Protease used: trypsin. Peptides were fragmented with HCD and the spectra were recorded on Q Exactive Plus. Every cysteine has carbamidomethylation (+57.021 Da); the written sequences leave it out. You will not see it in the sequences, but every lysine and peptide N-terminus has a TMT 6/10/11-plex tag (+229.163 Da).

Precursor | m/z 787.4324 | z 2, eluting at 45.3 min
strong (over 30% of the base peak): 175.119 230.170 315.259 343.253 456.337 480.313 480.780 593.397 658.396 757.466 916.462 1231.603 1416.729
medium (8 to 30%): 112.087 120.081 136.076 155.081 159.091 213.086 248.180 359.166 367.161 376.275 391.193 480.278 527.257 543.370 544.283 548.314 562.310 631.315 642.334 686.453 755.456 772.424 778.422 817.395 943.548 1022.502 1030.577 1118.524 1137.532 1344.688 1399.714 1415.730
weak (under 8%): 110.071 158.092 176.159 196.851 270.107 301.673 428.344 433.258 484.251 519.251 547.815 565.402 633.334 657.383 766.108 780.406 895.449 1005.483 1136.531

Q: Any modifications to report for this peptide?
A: None to report.

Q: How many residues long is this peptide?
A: It has 13 residues.

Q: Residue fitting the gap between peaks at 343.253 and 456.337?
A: The observed gap, 113.084, agrees with the residue mass of leucine or isoleucine (L/I), 113.084.

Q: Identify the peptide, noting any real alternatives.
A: LLSDVWSPAGGSR - almost certain

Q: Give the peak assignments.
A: 343.25 (b1) | 230.17 (whole tag) | 658.40 (b4) | 916.46 (y9) | 175.12 (y1) | 456.34 (b2) | 315.26 (a1) | 1231.60 (y12) | 757.47 (b5) | 1118.52 (y11) | 1030.58 (b7) | 778.42 (precursor-H2O 2+) | 817.40 (y8) | 544.28 (y6) | 943.55 (b6) | 631.32 (y7) | 527.26 (y6-NH3) | 359.17 (y4-NH3) | 543.37 (b3) | 159.09 (imm. W) | 112.09 (imm. R-NH3) | 428.34 (a2) | 158.09 (y1-NH3)

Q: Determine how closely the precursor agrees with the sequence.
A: From the calculated m/z, 787.4304, an error of +2.5 ppm follows.